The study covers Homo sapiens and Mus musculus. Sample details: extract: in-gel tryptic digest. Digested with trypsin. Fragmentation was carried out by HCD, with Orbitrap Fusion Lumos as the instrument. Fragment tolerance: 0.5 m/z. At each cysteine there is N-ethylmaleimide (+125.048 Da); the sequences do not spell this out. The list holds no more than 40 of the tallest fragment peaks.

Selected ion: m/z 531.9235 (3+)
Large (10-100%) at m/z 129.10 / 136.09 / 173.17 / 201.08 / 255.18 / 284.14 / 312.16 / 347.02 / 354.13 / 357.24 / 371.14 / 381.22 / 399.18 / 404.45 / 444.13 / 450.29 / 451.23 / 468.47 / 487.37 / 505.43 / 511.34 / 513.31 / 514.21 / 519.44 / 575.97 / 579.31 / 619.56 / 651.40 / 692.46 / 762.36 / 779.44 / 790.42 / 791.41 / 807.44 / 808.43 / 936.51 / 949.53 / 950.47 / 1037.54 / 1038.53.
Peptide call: CQSLTEDLEFRK [0.99]
Elemental formula: C68H108N18O24S | Theoretical neutral mass: 1592.7505 Da | Precursor mass error: -1.1 ppm | Share of listed intensity explained: 46% | Precursor neutral mass: 1592.749 Da | Stretches of unproven order: C1-Q2, F10-K12
Fragment assignments: 129.10: y1-18, 201.08: a1, 357.24: b2, 404.45: y6^2, 444.13: b3, 450.29: y3, 519.44: y8^2, 575.97: y9^2, 579.31: y4, 619.56: y10^2, 692.46: y5, 807.44: y6, 936.51: y7, 1037.54: y8, 1038.53: y8 iso1